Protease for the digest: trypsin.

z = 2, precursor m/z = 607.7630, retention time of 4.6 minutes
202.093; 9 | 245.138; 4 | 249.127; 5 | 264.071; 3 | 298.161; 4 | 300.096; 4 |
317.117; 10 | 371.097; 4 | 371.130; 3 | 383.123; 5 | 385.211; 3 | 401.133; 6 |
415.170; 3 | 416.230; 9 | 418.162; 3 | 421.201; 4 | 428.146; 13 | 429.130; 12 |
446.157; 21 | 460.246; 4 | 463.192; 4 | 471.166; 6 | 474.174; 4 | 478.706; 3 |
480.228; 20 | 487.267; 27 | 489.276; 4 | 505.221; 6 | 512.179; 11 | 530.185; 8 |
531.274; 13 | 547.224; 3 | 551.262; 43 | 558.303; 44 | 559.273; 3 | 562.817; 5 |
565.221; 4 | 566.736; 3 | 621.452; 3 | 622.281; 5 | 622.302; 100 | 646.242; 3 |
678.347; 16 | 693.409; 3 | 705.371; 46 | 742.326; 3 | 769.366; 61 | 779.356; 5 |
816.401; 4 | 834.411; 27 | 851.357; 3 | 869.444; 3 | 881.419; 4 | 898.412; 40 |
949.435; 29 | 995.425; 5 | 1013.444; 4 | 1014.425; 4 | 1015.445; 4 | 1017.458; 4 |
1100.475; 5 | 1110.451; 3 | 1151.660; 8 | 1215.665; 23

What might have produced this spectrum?
NSDEFAAAM[Oxidation]SR
P(correct): 0.99

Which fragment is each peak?
317.117 [b3], 416.230 [y4-CH4SO], 418.162 [a4], 428.146 [b4-H2O], 429.130 [b4-NH3], 446.157 [b4], 463.192 [y4-NH3], 480.228 [y4], 487.267 [y5-CH4SO], 551.262 [y5], 558.303 [y6-CH4SO], 622.302 [y6], 646.242 [b6-H2O], 705.371 [y7-CH4SO], 769.366 [y7], 834.411 [y8-CH4SO], 898.412 [y8], 995.425 [y9-H2O], 1013.444 [y9], 1100.475 [y10]

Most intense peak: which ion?
The ion y6 accounts for m/z 622.302: the last 6 residues (AAAMSR), charge 1+.

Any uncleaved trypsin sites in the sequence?
It has none.